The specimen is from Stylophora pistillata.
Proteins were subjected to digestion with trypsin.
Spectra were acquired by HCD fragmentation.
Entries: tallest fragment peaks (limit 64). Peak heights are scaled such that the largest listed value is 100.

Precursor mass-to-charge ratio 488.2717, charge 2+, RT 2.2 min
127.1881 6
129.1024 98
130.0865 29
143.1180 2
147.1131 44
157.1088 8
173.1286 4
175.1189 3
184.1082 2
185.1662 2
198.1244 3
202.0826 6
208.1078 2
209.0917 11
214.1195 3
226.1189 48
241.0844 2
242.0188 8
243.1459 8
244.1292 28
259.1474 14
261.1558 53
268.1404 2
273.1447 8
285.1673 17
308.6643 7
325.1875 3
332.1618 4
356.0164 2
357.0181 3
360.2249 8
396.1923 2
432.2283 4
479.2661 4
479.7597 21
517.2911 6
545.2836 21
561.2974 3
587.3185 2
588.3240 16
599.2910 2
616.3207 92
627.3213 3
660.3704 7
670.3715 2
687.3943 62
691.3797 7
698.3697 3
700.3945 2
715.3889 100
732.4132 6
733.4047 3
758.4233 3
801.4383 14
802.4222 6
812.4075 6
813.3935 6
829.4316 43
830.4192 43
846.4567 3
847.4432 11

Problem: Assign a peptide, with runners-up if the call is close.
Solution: RQPYAVNK [confident, 99%]

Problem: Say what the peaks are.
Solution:
* 715.3889 = b6
* 129.1024 = y1-H2O
* 616.3207 = b5
* 687.3943 = a6
* 261.1558 = y2
* 226.1189 = internal-QP
* 147.1131 = y1
* 829.4316 = b7
* 130.0865 = y1-NH3
* 244.1292 = y2-NH3
* 545.2836 = b4
* 479.7597 = prec-NH3²⁺
* 285.1673 = b2
* 588.3240 = a5
* 801.4383 = a7
* 360.2249 = y3
* 243.1459 = y2-H2O
* 273.1447 = b4²⁺
* 308.6643 = b5²⁺
* 691.3797 = y6
* 517.2911 = a4
* 812.4075 = b7-NH3
* 479.2661 = prec-H2O²⁺
* 332.1618 = internal-PYA
* 198.1244 = internal-QP-CO
* 698.3697 = b6-NH3
* 214.1195 = internal-VN
* 599.2910 = b5-NH3
* 268.1404 = b2-NH3

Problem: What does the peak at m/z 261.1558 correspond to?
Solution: The peak at m/z 261.1558 belongs to y2, i.e. the last 2 residues (NK), charge 1+.

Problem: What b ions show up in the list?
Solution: b2, b4, b5, b6 and b7.

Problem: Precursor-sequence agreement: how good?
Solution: We calculate m/z 488.2722, so the error is -0.9 ppm.